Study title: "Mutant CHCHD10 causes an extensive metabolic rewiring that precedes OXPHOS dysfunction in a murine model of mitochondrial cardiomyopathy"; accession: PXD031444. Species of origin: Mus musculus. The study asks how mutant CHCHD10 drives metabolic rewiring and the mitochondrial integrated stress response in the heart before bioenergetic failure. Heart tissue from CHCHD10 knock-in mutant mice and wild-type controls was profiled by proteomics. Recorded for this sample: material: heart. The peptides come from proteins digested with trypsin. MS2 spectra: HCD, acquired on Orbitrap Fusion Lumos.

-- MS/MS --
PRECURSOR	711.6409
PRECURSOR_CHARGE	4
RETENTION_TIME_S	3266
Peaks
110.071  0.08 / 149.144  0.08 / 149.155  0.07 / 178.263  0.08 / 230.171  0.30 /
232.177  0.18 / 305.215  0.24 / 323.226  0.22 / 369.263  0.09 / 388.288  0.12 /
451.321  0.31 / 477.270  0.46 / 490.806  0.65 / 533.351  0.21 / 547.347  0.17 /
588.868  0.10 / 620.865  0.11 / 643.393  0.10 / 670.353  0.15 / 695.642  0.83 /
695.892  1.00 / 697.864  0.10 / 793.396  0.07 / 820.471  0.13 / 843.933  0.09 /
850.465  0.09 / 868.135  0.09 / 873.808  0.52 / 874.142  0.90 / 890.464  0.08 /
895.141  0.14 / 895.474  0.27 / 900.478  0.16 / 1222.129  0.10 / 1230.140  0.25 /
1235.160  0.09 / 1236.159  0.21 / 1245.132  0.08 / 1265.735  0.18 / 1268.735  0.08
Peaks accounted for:
* 305.215 = cleaved tag
* 369.263 = b_1(2+)
* 451.321 = y_1
* 477.270 = y_4(2+)
* 490.806 = b_4(2+)
* 547.347 = b_5(2+)
* 620.865 = b_6(2+)
* 695.642 = precursor-64(4+)
* 695.892 = precursor-64(4+) iso1
What it could be:
  [TMTpro]-K[TMTpro]GADIM[Oxidation]YTGTLDC[Carbamidomethyl]WRK[TMTpro]	high, 90%
Mods: a TMTpro tag on the N-terminus, a TMTpro tag on K1, oxidation on M6, carbamidomethylation on C13 and a TMTpro tag on K16 | Formula: C107[13C]21H206N26[15N]6O35S2 | Calculated mass: 2842.5291 Da | Precursor mass error: +1.9 ppm | Bond coverage: 6 of 15 | From protein: ADP/ATP translocase 1 (Slc25a4, P48962) | Protein positions: 245-260 | Order taken from the database: G2-D4, Y7-D12, C13-R15